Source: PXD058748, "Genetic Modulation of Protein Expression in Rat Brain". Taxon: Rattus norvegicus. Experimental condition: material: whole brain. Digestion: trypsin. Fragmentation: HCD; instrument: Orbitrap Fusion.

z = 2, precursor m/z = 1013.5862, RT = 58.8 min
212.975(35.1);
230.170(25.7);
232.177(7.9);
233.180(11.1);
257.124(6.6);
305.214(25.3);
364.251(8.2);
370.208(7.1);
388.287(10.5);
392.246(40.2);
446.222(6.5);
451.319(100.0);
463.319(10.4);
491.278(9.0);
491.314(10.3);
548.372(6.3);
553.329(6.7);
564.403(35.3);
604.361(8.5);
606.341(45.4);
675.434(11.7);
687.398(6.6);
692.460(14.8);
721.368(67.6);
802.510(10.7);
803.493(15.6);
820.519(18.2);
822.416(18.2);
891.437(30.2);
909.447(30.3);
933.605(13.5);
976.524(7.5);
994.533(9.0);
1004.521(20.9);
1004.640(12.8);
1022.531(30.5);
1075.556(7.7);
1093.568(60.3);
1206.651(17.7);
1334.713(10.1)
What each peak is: y(1) +K[TMTpro] at 451.32, y(2) +I at 564.40, y(3) +Q at 692.46, y(4) +Q at 820.52, y(5) +I at 933.61, y(6) +A at 1004.64, b(1) +[TMTpro]-S at 392.25, b(2) +V at 491.31, b(3) +D at 606.34, b(4) +D at 721.37, b(5) +T at 822.42, b(6) +S at 909.45, b(7) +L at 1022.53, b(8) +A at 1093.57, b(9) +I at 1206.65, b(10) +Q at 1334.71, y(3)-NH3 at 675.43, y(4)-H2O at 802.51, y(4)-NH3 at 803.49, b(6)-H2O at 891.44, b(7)-H2O at 1004.52, b(8)-H2O at 1075.56, a(1) at 364.25, a(2) at 463.32, a(7) at 994.53, QQ internal at 257.12, IQQ internal at 370.21, cleaved tag at 305.21
Likeliest peptide: [TMTpro]-SVDDTSLAIQQIK[TMTpro] (prob. 0.99)
Mods: a TMTpro tag on the N-terminus and a TMTpro tag on K13
Monoisotopic mass: 2025.1603 Da
Explained intensity: 83%
Bonds covered: 12 of 12
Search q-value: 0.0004
From protein: Collectin-12 (Colec12, Q4V885)
Organism: Rattus norvegicus
Residues the ladder does not order: none